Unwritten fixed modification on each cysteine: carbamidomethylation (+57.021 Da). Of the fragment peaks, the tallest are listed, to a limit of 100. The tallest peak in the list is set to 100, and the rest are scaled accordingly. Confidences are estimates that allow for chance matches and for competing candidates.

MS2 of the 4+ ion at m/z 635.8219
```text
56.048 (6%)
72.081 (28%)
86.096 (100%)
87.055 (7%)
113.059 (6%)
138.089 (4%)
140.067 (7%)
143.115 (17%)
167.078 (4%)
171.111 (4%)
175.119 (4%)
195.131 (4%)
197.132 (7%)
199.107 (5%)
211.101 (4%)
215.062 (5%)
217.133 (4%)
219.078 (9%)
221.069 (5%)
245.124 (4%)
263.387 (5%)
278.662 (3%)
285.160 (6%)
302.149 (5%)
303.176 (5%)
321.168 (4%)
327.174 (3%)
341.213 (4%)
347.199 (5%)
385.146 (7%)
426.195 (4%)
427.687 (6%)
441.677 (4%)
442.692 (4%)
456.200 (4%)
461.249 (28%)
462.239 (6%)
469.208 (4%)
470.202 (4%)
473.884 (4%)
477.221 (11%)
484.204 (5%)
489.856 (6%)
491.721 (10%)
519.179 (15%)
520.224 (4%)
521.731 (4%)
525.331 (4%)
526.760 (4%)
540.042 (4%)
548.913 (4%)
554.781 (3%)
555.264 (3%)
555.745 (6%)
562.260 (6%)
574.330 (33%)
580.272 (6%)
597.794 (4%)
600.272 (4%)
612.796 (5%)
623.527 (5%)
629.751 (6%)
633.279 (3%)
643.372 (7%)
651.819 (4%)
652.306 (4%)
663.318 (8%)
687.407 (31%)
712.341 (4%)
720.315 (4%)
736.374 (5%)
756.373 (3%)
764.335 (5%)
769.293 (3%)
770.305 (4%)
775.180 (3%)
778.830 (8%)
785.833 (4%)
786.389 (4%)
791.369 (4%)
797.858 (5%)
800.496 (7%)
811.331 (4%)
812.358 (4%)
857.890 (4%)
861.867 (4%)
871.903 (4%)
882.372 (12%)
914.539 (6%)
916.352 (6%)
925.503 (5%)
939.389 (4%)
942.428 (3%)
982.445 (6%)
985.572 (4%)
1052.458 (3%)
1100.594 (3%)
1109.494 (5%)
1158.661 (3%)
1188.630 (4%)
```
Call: IDDHVACAVAGIMSDANILINTAR
Chance of being right: 99%
Other contenders: none
Formula: C106H178N32O36S2; Explained intensity: 46%; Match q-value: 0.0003; Observed mass: 2539.258 Da; Stretches of unproven order: I1-V5, A6-C7, V9-G11, I12-S14, T22-A23
Annotation:
m/z 72.081: Imm-V
m/z 86.096: Imm-L/I
m/z 87.055: Imm-N
m/z 171.111: VA internal
m/z 175.119: y1
m/z 219.078: MS internal
m/z 278.662: y5-H2O++
m/z 302.149: GIM internal
m/z 347.199: y3
m/z 461.249: y4
m/z 555.264: b11++
m/z 562.260: b5-H2O
m/z 574.330: y5
m/z 580.272: b5
m/z 687.407: y6
m/z 736.374: y14-NH3++
m/z 800.496: y7
m/z 811.331: b7
m/z 861.867: b17-H2O++
m/z 882.372: b8
m/z 914.539: y8
m/z 985.572: y9
m/z 1100.594: y10
m/z 1109.494: b11

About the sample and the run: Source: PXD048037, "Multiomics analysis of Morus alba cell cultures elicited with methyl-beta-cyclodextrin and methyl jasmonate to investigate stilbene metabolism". Taxonomy: Morus alba. Cleavage enzyme: trypsin. Recorded with CID fragmentation (instrument: 6550 iFunnel Q-TOF LC/MS).